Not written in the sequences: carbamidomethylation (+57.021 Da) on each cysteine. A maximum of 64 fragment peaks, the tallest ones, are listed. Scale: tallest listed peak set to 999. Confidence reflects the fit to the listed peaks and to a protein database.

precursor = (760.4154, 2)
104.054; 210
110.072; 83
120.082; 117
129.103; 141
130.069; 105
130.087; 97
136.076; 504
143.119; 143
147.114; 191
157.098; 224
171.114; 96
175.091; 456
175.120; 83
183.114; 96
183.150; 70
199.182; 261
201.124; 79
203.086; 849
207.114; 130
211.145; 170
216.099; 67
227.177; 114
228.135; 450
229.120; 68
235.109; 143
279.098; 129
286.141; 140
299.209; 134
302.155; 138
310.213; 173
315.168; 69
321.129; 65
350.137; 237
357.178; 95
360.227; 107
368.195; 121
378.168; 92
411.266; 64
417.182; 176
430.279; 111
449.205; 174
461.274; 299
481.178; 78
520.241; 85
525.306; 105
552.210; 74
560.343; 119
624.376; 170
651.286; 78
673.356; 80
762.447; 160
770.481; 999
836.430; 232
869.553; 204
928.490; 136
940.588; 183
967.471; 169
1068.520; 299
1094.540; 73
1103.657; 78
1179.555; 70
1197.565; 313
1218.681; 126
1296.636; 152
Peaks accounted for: 147.11 -> y1, 360.23 -> y3, 461.27 -> y4, 560.34 -> y5, 770.48 -> y7, 869.55 -> y8, 940.59 -> y9, 1103.66 -> y10, 1218.68 -> y11, 203.09 -> b2, 302.16 -> b3, 417.18 -> b4, 651.29 -> b6, 129.10 -> y1-H2O, 130.09 -> y1-NH3, 175.09 -> a2, 143.12 -> int(AV-CO), 171.11 -> int(AV), 183.11 -> int(VT-H2O), 183.15 -> int(PL-CO), 201.12 -> int(VT), 207.11 -> int(YA-CO), 211.15 -> int(PL), 216.10 -> int(TN), 235.11 -> int(YA), 279.10 -> int(DY), 286.14 -> int(AVD), 310.21 -> int(VPL), 315.17 -> int(VTN), 350.14 -> int(DYA), 378.17 -> int(VDY), 449.21 -> int(AVDY), 525.31 -> int(PLVTN), 624.38 -> int(PLVTNV), 104.05 -> immonium M, 136.08 -> immonium Y
Candidates, best first:
#1 MAVDYAVPLVTNVK (0.99)
Explained intensity: 64% | Cleavages seen: 10 of 13 | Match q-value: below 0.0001 | From protein: Pyrimidine-specific carbamoyl phosphate synthase-aspartate carbamoyl transferase (URA2, A0A1D8PTD1) | Protein's organism: Candida albicans | Order not shown by the fragments: M1-A2, P8-L9, N12-V13

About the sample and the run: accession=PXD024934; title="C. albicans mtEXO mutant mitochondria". The sample analysed here came from Candida albicans. Conditions of this sample: material: isolated mitochondria; extract: FASP trypsin digest. Proteins were digested with trypsin. MS2 spectra: HCD, acquired on LTQ Orbitrap Elite.